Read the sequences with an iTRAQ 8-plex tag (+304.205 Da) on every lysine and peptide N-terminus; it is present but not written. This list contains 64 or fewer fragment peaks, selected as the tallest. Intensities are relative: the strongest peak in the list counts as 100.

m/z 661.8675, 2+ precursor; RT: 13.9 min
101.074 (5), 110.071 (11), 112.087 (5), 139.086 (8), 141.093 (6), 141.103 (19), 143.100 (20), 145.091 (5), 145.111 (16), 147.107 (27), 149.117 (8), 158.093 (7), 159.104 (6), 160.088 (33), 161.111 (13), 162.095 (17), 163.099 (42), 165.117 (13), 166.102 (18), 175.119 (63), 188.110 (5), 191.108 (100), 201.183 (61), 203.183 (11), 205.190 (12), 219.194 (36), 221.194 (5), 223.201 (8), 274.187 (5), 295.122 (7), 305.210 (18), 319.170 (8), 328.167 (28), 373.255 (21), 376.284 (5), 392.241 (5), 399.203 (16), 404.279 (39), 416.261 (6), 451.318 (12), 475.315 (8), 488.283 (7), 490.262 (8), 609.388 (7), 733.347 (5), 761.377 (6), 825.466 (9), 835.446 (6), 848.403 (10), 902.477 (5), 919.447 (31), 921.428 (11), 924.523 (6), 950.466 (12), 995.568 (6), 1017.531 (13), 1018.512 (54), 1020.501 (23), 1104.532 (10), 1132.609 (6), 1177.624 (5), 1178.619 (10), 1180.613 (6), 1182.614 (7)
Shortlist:
#1 VASGSEDVVR, 90%
Modifications: only the fixed ones; Molecular formula: C48[13C]7H95N16[15N]O20; Intensity explained: 24%; Bonds covered: 7 of 9; Precursor neutral mass: 1321.720 Da; Residues whose order the peaks leave open: G4-E6
What each peak is: imm. R-NH3 = 112.087, y1-NH3 = 158.093, y1 = 175.119, y2 = 274.187, intact tag = 305.210, y3 = 373.255, a1 = 376.284, b1 = 404.279, b2 = 475.315, y4 = 488.283, y7 = 761.377, b6 = 835.446, y8 = 848.403, y9 = 919.447, b7 = 950.466

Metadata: The sample is from Acanthochromis polyacanthus. Whole brain proteins from AllPrep flow-through, acetone precipitated, urea lysis, trypsin digestion, Sep-Pak desalting, iTRAQ 8-plex labelling of pooled samples, SCX fractionation into 15 fractions, nanoLC-MS/MS on Q Exactive HF, positive mode, top-10 HCD, three technical replicates. Sample conditions: material: whole brain; time: juvenile, 5 weeks old; extract: protein, tryptic peptides, SCX fractionated; mixed channels: control and elevated CO2 (short-term, long-term, inter-generational) for sensitive and tolerant parental phenotypes. Peptides were produced with trypsin as the protease. Recorded on Q Exactive HF.